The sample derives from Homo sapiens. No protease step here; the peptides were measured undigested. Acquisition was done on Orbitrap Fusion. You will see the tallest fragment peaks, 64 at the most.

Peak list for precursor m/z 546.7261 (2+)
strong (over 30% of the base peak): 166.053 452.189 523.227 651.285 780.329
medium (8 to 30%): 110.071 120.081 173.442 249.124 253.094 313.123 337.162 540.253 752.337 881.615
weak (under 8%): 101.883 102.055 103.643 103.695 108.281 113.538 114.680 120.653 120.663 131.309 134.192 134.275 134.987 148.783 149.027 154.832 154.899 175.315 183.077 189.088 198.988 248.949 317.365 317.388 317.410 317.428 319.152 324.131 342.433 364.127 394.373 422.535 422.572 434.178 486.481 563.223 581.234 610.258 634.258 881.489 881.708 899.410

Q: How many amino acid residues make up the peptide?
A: A total of 9 residues.

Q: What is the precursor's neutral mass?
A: The calculation (m/z − 1.00728) × 2 returns 1091.438 Da.

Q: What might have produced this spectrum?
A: {"AQHDAQEFM(ox)": 0.99}

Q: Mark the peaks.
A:
166.053,y1
313.123,y2
337.162,b3
452.189,b4
523.227,b5
651.285,b6
780.329,b7
249.124,y2-CH4SO
183.077,b2-NH3
319.152,b3-H2O
434.178,b4-H2O
634.258,b6-NH3
752.337,a7
253.094,internal-HD
324.131,internal-HDA
102.055,imm(E)
110.071,imm(H)
120.081,imm(F)

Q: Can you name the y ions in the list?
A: y1 and y2.